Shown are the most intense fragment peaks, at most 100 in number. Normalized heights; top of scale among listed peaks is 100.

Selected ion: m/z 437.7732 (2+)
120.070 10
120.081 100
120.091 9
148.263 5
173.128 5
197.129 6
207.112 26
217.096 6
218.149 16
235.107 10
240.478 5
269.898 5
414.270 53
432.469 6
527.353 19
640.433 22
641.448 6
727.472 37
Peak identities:
218.149	y2+ +AK
414.270	y4+ +PV
527.353	y5+ +L
640.433	y6+ +L
727.472	y7+ +S
235.107	b2+ +FS
217.096	b2-H2O+
207.112	a2+
197.129	internal-PV
120.081	imm. F
Candidate: FSLLPVAK (confidence 99%)
Theoretical neutral mass: 873.5324 Da | Precursor mass error: -0.6 ppm | Cleavages seen: 5 of 7 | Protein: Phosphoglycerate kinase (pgk, A0A4V1GMC8) | Organism: Eubacterium maltosivorans | Precursor neutral mass: 873.532 Da

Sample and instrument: In terms of species, the sample is from Eubacterium maltosivorans. Enzymatic digestion was performed using trypsin. The instrument in this experiment was Orbitrap Exploris 480; ions were fragmented by HCD.